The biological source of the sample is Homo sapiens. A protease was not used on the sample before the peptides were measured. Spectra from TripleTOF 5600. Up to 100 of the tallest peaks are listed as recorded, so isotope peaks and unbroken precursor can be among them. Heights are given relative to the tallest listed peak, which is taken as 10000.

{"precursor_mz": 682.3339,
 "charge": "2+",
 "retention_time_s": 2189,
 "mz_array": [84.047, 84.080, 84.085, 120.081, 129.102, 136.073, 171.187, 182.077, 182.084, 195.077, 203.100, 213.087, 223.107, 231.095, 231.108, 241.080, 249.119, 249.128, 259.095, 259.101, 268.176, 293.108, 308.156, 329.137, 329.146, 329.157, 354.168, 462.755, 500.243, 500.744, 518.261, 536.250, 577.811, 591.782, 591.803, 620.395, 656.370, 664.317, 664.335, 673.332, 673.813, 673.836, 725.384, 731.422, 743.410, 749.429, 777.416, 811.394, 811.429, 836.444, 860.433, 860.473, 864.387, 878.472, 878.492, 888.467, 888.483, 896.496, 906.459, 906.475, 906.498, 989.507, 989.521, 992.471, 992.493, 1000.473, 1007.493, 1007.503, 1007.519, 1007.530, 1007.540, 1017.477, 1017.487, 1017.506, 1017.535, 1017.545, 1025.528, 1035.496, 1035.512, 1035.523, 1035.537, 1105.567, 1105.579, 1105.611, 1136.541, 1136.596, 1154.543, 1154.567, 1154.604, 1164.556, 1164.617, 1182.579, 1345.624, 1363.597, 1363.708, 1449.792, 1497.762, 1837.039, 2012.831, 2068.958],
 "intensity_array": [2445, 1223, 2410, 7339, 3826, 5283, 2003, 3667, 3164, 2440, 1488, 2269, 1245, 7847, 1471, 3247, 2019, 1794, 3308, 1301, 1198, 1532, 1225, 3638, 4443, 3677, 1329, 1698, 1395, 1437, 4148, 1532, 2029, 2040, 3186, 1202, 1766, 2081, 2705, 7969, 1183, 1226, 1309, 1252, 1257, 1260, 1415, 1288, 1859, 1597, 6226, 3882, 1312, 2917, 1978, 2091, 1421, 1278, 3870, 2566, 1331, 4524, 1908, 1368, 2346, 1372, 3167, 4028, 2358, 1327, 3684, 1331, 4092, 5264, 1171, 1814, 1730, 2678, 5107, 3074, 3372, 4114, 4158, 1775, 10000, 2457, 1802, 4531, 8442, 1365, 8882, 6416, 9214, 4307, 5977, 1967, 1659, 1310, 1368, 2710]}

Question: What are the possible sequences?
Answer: EELKRSYEFY (99%)

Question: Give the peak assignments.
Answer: 84.08 immonium K-NH3; 120.08 immonium F; 136.07 immonium Y; 182.08 y(1); 231.10 a(2); 241.08 b(2)-H2O; 259.10 b(2); 329.15 y(2); 354.17 b(3)-H2O; 518.26 b(8) 2+; 536.25 internal RSYE; 591.80 b(9) 2+; 656.37 b(5); 673.33 prec-H2O 2+; 673.81 prec-NH3 2+; 673.84 prec-H2O 2+ isotope; 725.38 b(6)-H2O; 743.41 b(6); 864.39 y(6); 878.47 a(7); 888.47 b(7)-H2O; 906.48 b(7); 992.49 y(7); 1007.52 a(8); 1017.51 b(8)-H2O; 1035.51 b(8); 1105.57 y(8); 1164.56 b(9)-H2O; 1182.58 b(9)

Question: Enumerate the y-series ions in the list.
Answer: y1, y2, y6, y7 and y8.